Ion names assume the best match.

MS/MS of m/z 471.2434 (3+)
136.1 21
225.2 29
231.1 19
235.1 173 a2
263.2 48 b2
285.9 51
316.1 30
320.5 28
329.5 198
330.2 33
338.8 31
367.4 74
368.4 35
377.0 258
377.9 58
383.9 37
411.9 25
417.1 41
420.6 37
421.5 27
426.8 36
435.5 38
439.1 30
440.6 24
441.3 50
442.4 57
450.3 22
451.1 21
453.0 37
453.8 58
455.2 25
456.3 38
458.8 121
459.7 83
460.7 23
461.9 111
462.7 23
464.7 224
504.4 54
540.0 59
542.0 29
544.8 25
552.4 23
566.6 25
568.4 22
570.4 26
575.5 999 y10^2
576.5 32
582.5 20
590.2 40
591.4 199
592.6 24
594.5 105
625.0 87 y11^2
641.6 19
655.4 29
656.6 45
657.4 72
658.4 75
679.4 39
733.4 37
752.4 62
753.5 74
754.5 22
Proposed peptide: YVAAHH(cam)PFTSPK, toss-up, 45% / YVAAH(cam)HPFTSPK, long shot, 10% / YVAAHHPFTSPK(cam), long shot, 5% / none of these, toss-up, 40%
Precursor neutral mass: 1410.708 Da

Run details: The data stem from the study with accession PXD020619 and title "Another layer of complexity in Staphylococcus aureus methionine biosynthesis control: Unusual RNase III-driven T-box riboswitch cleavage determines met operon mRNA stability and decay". Source species: Staphylococcus aureus subsp. aureus str. Newman. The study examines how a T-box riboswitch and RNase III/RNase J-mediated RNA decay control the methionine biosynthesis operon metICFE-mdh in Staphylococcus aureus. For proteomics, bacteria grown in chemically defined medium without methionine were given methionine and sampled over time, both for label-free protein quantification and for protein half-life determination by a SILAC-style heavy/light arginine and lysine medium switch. Recorded for this sample: strain: Newman; material: cells; medium: chemically defined medium without methionine; treatment: methionine addition after methionine deprivation; dose: 10 mM methionine; time: 60 min after methionine addition; method: Orbitrap Elite, label-free. Digestion: trypsin. Fragmented by CID. Expect fragment mass errors of up to 0.5 m/z.